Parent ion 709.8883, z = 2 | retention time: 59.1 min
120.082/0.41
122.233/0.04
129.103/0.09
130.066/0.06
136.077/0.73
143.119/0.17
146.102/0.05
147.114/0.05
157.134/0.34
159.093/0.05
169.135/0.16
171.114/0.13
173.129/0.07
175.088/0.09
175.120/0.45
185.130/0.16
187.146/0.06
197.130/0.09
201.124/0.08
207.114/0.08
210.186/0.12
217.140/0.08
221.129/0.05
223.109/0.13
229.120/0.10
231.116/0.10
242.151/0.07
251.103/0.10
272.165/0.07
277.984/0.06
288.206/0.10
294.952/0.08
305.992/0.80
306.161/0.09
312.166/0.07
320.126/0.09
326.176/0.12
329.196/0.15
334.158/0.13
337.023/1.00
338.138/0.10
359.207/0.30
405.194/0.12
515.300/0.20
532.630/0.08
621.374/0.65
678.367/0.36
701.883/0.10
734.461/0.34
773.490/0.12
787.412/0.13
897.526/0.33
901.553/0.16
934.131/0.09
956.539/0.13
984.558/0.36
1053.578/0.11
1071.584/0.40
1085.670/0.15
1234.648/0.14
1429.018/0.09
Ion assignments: 175.120: y1, 621.374: y5, 734.461: y6, 897.526: y7, 984.558: y8, 1071.584: y9, 1234.648: y10, 185.130: b2, 1053.578: y9-H2O, 157.134: a2, 320.126: internal-YSS-H2O, 338.138: internal-YSS, 120.082: immonium F, 136.077: immonium Y
Likeliest peptide: IAYSSYIFSLVR
Confidence in the match: high
Chemical formula: C68H103N15O18 | Matched intensity: 41% | Protein: Reduced folate transporter (SLC19A1, P41440) | Location: 134-145 | Species: Homo sapiens | Precursor neutral mass: 1417.762 Da | Order not fixed by the main ion series: I1-A2, F8-V11

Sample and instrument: Taxonomy: Homo sapiens. Peptides were generated by digestion with trypsin. Fragmentation method: HCD.